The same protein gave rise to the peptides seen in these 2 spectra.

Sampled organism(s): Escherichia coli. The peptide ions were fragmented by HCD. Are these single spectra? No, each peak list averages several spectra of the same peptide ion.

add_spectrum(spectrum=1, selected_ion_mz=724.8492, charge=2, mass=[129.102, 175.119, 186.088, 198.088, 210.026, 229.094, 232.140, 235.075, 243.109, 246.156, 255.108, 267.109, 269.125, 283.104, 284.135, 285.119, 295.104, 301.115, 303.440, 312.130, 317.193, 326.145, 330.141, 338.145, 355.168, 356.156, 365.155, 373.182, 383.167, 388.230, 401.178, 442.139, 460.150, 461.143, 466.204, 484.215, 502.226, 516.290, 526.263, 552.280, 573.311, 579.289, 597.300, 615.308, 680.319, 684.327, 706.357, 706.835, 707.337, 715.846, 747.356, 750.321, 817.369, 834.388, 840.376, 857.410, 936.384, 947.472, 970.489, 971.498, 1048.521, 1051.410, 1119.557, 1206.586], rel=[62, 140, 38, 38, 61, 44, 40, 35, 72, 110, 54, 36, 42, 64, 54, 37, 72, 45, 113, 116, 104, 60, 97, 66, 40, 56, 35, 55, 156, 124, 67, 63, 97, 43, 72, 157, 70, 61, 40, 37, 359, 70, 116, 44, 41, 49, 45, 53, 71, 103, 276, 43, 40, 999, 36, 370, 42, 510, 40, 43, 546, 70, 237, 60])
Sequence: AGGGSATLSM(+43.01)GQAAAR 99%
What each peak is:
175.119 → y1
186.088 → b3
243.109 → b4
246.156 → y2
312.130 → b5-H2O
317.193 → y3
330.141 → b5
373.182 → a6
383.167 → b6-H2O
388.230 → y4
401.178 → b6
484.215 → b7-H2O
502.226 → b7
516.290 → y5
573.311 → y6
597.300 → b8-H2O
615.308 → b8
680.319 → y15-H2O++
684.327 → b9-H2O
715.846 → precursor-H2O++
747.356 → y7
817.369 → y8-NH3
834.388 → y8
947.472 → y9
1048.521 → y10
1119.557 → y11
1206.586 → y12

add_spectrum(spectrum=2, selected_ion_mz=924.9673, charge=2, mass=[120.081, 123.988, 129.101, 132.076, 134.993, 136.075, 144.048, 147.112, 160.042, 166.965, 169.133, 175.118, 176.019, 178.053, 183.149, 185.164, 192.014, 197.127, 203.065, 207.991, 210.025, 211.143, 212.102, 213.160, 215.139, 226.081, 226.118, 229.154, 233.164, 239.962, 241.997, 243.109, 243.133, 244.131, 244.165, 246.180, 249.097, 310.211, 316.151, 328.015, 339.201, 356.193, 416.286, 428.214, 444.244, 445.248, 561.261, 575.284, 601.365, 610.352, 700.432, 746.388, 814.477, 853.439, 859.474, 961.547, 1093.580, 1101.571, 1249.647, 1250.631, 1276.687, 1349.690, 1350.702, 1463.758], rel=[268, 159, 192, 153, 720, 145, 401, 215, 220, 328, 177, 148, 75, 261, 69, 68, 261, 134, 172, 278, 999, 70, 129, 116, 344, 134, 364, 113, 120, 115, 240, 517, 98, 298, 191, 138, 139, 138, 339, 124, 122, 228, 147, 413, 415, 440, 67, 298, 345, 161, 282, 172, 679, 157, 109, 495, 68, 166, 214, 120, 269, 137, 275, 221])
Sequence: PGM(+15.99)DRSDLFNVNAGIVK 98%
What each peak is:
120.081 → immonium F
129.101 → y1-H2O
147.112 → y1
229.154 → y2-NH3
246.180 → y2
416.286 → y4
601.365 → y6
700.432 → y7
814.477 → y8
961.547 → y9
1276.687 → y12

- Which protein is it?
  Malate dehydrogenase (mdh, P61889).

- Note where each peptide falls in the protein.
  PGMDRSDLFNVNAGIVK (83-99), AGGGSATLSMGQAAAR (218-233).

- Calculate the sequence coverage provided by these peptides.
  The sequence coverage is 33 of 312 residues, equal to 11%.